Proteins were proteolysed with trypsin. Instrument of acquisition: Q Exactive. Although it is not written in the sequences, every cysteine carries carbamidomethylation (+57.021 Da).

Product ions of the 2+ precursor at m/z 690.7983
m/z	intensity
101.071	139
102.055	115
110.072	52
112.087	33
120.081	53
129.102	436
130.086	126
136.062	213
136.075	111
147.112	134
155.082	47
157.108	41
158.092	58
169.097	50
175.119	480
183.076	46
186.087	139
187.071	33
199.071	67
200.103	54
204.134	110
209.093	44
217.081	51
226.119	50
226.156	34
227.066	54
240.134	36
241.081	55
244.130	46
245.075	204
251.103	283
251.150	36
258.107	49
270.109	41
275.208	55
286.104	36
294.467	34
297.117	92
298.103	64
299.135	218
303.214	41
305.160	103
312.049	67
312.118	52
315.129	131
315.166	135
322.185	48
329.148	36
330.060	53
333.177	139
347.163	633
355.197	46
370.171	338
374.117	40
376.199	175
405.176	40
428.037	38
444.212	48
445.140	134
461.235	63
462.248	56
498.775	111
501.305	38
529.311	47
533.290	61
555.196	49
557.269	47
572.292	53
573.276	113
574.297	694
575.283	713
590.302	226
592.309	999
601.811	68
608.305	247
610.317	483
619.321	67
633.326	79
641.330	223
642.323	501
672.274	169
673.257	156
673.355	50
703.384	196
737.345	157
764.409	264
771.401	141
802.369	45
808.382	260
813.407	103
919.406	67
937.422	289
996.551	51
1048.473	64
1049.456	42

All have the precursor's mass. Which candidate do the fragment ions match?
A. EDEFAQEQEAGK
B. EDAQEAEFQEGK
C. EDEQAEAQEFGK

Answer: B

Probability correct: 0.99
Annotation: y1-H2O 129.102 | y8 937.422 | y7 808.382 | y5 608.305 | b2 245.075 | y6 737.345 | immonium Q 101.071 | y3 333.177 | y3-H2O 315.166 | y1 147.112 | y1-NH3 130.086 | a1 102.055 | y2 204.134 | y8-H2O 919.406 | b3-H2O 298.103 | y4 461.235 | b2-H2O 227.066 | immonium F 120.081 | a2 217.081 | y4-NH3 444.212